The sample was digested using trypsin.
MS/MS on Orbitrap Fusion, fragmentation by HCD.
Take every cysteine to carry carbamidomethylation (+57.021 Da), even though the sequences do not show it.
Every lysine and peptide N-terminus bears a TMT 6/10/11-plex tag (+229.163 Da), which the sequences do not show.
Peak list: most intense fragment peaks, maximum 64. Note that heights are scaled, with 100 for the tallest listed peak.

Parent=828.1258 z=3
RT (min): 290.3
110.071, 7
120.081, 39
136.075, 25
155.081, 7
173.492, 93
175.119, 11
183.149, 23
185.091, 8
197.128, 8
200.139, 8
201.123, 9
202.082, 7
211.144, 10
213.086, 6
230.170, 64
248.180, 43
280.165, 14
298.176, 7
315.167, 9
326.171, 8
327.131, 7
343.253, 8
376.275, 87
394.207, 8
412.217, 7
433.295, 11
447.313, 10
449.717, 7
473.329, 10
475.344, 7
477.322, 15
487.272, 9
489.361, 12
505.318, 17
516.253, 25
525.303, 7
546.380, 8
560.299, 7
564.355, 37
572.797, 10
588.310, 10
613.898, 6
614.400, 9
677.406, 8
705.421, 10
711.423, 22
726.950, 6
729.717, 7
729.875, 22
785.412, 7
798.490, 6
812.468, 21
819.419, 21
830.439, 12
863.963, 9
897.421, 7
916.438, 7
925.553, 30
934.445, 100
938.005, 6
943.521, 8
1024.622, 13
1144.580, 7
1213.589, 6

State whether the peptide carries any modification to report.
The answer is no.

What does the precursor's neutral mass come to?
Mass (neutral) 2481.356 Da, computed as (m/z − 1.00728) × 3.

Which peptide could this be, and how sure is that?
GWSSTADPLSNLVLTFSTK
Reliability: secure, 99%
Also possible: -

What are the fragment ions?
{"y1": 376.275, "y2": 477.322, "y3": 564.355, "y4": 711.423, "y5": 812.468, "y6": 925.553, "y7": 1024.622, "b3": 560.299, "b6": 819.419, "b7": 934.445, "b9": 1144.580, "b7-H2O": 916.438, "int(PLS-H2O)": 280.165, "int(PLS)": 298.176, "int(LSN)": 315.167, "int(DPL)": 326.171, "int(PLSN)": 412.217, "int(PLSNL)": 525.303, "imm(F)": 120.081, "intact tag": 230.170}

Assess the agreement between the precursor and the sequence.
Theoretical m/z = 828.1246, thus error = +1.4 ppm.